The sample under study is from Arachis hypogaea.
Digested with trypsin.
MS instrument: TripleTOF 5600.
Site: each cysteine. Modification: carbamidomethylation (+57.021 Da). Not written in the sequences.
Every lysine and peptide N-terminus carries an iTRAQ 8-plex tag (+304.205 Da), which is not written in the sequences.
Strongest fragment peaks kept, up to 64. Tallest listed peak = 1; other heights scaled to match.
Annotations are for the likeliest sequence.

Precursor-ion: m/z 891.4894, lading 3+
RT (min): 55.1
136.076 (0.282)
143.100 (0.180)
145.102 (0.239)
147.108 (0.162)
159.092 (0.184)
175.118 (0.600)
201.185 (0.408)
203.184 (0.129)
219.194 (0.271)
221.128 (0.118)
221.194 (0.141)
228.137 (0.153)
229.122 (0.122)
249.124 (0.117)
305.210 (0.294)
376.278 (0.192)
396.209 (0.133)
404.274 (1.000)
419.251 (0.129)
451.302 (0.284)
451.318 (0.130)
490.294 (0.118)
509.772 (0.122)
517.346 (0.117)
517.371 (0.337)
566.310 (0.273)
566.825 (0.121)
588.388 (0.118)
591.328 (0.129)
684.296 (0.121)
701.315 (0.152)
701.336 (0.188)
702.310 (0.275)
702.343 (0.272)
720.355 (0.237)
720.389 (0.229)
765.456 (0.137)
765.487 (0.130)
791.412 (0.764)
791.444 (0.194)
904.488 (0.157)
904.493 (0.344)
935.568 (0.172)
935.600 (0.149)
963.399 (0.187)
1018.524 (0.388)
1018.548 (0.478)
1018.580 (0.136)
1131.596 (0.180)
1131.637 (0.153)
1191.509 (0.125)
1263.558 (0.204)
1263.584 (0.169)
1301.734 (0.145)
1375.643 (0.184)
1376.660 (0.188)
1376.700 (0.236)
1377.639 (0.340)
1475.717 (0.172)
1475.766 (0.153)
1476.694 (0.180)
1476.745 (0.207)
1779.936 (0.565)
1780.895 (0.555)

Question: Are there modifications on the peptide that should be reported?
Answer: No modification to report.

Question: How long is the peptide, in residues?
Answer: Length: 19 residues.

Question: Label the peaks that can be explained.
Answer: 791.412: b5; 1018.548: b7; 904.493: b6; 305.210: whole tag; 136.076: imm. Y; 720.389: b4; 159.092: imm. W; 935.568: y6; 1131.637: b8; 1301.734: b10; 451.318: y1; 765.487: y4; 419.251: b1; 490.294: b2

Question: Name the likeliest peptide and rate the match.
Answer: NATEAINLVAYSWGLSNLK (prob. 0.99)

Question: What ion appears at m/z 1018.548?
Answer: At m/z 1018.548: b7, corresponding to the first 7 residues (NATEAIN), charge 1+.

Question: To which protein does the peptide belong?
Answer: cysteine desulfurase (Ahy_A02g009109, A0A445EFU9), residues 213 to 231 (shared; other genes: 2).